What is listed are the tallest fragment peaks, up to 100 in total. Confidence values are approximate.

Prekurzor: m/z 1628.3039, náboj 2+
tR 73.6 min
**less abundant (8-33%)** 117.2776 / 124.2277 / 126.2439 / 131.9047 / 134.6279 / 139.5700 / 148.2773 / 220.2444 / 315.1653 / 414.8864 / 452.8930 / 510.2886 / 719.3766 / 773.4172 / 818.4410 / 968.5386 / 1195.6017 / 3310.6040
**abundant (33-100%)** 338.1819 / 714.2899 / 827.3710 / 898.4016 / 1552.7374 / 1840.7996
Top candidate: LYQSNLVLVSAINGAC[Carbamidomethyl]PAGGC[Carbamidomethyl]LVALTC[Carbamidomethyl]DYR (90%)
Monoisotopic mass: 3254.5886 Da
Intensity explained: 55%
Cleavages seen: 8 of 29
From protein: Enoyl-CoA delta isomerase 1, mitochondrial (ECI1, P42126)
Measured neutral mass: 3254.593 Da
Marked peaks: 898.4016 is y7, 338.1819 is y2, 714.2899 is y5, 827.3710 is y6, 1552.7374 is y14, 1840.7996 is y17, 818.4410 is b7, 719.3766 is b6, 315.1653 is internal SNL

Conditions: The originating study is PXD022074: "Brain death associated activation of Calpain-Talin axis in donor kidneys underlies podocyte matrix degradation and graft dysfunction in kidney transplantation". Sample organism: Homo sapiens. Sample details: run type: fraction series; material: kidney cortex biopsy, pooled; fraction: gel slice 18. Proteolysis: trypsin. Which instrument? Q Exactive HF.